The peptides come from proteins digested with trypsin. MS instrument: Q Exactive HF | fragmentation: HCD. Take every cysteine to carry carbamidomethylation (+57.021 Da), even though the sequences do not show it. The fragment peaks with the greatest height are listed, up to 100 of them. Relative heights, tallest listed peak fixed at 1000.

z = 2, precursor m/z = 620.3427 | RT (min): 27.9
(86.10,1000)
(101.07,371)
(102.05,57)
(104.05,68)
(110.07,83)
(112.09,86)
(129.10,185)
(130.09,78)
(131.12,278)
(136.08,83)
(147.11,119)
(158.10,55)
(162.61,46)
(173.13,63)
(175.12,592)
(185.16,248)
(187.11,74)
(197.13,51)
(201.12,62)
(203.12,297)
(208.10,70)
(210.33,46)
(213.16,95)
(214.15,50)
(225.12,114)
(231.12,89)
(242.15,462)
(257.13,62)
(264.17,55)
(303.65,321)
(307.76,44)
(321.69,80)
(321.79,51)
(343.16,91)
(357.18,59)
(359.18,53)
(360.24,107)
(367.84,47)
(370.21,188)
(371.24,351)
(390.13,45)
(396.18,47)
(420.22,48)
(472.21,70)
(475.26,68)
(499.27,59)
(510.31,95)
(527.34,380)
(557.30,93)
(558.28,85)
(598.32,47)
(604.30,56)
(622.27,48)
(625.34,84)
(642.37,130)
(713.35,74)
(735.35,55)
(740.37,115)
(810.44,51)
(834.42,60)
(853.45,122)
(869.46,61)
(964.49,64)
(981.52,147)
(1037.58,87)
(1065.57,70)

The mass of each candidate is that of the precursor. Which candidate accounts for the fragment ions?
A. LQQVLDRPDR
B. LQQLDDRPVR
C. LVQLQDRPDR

LQQLDDRPVR, option B. b and y ions that find a matching peak: 4 for A, 11 for B and 3 for C.

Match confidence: very strong
Matched peaks: [(86.10, "L/I immonium"), (101.07, "Q immonium"), (112.09, "R-NH3 immonium"), (175.12, "y(1)"), (197.13, "internal PV"), (214.15, "a(2)"), (225.12, "b(2)-NH3"), (242.15, "b(2)"), (257.13, "internal QQ"), (321.69, "y(5)^2"), (357.18, "internal QLD"), (370.21, "b(3)"), (371.24, "y(3)"), (472.21, "internal QLDD"), (510.31, "y(4)-NH3"), (527.34, "y(4)"), (598.32, "b(5)"), (625.34, "y(5)-NH3"), (642.37, "y(5)"), (713.35, "b(6)"), (740.37, "y(6)-NH3"), (853.45, "y(7)-NH3"), (869.46, "b(7)"), (981.52, "y(8)-NH3"), (1037.58, "a(9)"), (1065.57, "b(9)")]